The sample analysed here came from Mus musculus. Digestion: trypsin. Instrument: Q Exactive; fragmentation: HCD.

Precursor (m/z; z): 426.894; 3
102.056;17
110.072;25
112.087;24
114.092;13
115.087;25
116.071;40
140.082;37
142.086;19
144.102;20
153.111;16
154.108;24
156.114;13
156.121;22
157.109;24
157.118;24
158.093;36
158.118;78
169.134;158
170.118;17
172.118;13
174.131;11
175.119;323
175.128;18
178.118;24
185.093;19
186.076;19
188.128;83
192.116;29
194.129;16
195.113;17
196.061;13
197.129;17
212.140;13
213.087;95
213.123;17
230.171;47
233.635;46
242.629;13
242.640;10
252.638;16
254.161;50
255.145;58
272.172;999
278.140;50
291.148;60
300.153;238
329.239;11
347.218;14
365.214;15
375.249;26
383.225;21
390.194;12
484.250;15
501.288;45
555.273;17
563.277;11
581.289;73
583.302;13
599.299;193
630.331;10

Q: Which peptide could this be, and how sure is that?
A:
#1 [TMT6plex]-H[Oxidation]TDPVPDPR, good, 90%

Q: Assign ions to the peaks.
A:
272.172,y(2)
175.119,y(1)
300.153,b(3)++
599.299,b(3)
169.134,internal-PV-CO
213.087,internal-DP
581.289,b(3)-H2O
291.148,b(3)-H2O++
255.145,y(2)-NH3
254.161,y(2)-H2O
230.171,cleaved tag
233.635,b(2)-H2O++
158.093,y(1)-NH3
192.116,b(1)++
110.072,H immonium
112.087,R-NH3 immonium
157.109,y(1)-H2O
383.225,b(1)
185.093,internal-DP-CO
197.129,internal-PV
484.250,y(4)
242.629,y(4)++
242.640,b(2)++